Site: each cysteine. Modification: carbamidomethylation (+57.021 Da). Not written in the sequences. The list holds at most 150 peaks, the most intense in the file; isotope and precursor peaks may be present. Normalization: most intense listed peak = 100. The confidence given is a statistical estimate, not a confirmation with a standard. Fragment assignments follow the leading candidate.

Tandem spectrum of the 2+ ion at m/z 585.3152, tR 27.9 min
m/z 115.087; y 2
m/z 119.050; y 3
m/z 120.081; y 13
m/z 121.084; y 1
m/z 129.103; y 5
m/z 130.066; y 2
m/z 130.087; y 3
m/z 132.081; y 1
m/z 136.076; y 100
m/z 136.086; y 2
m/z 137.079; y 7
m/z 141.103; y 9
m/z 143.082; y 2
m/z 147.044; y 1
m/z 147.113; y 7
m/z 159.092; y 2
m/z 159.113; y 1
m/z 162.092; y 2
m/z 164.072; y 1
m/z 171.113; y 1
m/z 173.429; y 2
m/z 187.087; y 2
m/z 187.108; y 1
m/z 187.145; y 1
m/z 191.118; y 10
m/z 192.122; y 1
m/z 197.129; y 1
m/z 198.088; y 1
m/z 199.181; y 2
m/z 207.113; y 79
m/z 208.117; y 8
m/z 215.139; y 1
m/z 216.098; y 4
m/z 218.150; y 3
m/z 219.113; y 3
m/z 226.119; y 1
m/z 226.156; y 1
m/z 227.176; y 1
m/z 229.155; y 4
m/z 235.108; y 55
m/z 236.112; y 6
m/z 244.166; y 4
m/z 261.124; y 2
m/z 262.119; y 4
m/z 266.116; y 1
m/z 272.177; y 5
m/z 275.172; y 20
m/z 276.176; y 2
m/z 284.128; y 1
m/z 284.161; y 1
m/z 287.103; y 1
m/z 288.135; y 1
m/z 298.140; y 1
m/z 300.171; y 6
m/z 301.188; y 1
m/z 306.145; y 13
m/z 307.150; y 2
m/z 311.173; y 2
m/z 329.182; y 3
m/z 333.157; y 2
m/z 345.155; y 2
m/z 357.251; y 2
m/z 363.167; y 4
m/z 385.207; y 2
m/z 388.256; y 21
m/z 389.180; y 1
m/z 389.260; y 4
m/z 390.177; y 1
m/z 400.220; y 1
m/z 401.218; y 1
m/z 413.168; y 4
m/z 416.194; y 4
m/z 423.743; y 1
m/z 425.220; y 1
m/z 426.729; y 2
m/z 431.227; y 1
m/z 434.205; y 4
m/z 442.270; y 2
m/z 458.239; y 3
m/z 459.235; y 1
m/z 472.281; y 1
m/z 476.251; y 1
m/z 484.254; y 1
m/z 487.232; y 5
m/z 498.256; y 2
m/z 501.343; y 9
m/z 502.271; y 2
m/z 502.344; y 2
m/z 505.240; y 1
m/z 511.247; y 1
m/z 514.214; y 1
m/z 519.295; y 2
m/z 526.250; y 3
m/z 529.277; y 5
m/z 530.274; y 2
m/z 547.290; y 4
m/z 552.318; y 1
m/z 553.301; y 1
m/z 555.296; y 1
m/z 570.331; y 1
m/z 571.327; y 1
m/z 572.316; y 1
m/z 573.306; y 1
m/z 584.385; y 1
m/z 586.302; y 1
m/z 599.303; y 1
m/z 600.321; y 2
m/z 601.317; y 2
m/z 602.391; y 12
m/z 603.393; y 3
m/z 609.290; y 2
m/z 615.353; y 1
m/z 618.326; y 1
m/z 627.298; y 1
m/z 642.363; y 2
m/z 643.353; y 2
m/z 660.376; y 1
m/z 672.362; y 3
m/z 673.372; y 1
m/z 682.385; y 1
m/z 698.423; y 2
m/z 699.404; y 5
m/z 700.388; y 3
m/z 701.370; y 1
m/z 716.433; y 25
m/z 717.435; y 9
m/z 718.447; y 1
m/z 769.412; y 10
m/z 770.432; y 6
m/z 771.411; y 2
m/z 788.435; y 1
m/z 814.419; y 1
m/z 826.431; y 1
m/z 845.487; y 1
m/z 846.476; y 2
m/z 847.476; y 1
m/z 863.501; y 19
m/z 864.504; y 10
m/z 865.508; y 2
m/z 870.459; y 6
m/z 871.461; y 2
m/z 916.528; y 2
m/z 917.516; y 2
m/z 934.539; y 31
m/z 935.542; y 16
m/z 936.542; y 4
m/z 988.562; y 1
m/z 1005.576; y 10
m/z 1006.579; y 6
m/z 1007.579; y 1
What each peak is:
147.113,y1 +K
244.166,y2 +P
357.251,y3 +L
472.281,y4 +D
601.317,y5 +E
672.362,y6 +A
769.412,y7 +P
385.207,y7^2
870.459,y8 +T
300.171,b2 +IW
401.218,b3 +T
129.103,y1-H2O
130.087,y1-NH3
226.156,y2-H2O
426.729,y8-H2O^2
272.177,a2
159.092,immonium W
871.461,y8 isotope
Shortlist:
1) IWTPAEDLPK [0.90]
Molecular formula: C55H84N12O16
Precursor error: +2.6 ppm
Backbone bonds with an ion: 8 of 9
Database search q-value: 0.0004
Residues the ladder does not order: I1-W2

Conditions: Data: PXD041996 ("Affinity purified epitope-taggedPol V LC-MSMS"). The sample material stems from Arabidopsis thaliana. Recorded for this sample: strain: T87 cell line; material: cultured cells; genotype: stably expressing 3xFLAG-10xHis-NRPE1 and GFP; extract: anti-FLAG affinity purified Pol V complex; medium: JPL3 medium. Digestion enzyme: trypsin. Measured on Q Exactive (HCD).